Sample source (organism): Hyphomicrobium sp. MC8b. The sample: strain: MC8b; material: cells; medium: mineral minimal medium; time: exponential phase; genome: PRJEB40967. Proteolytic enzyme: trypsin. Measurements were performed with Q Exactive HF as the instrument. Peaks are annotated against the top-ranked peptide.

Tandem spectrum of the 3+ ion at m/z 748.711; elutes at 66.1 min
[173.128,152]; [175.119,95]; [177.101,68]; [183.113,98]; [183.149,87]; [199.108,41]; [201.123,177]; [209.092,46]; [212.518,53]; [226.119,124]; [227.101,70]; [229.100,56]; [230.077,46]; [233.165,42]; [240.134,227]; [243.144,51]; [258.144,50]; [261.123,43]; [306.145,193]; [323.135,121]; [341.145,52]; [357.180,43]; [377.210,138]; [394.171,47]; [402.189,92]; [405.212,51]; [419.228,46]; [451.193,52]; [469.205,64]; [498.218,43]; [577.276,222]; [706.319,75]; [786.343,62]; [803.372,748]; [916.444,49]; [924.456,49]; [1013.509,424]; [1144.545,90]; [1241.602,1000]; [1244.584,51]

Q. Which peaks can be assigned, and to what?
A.
m/z 175.119: y1
m/z 577.276: y5
m/z 706.319: y6
m/z 803.372: y7
m/z 402.189: y7 2+
m/z 916.444: y8
m/z 1013.509: y9
m/z 1144.545: y10
m/z 1241.602: y11
m/z 201.123: b2
m/z 258.144: b3
m/z 405.212: b4
m/z 786.343: y7-NH3
m/z 183.113: b2-H2O
m/z 240.134: b3-H2O
m/z 173.128: a2
m/z 199.108: internal PE-CO
m/z 209.092: internal PE-H2O
m/z 227.101: internal PE
m/z 229.100: internal PM
m/z 230.077: internal DN
m/z 243.144: internal NK
m/z 306.145: internal TGF
m/z 419.228: internal TGFL
m/z 498.218: internal PEAEA

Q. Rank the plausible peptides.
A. VTGFLGADNKPMPIPEAEAMR
Conf.: 99%

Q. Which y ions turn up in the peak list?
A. y1, y5, y6, y7, y8, y9, y10 and y11.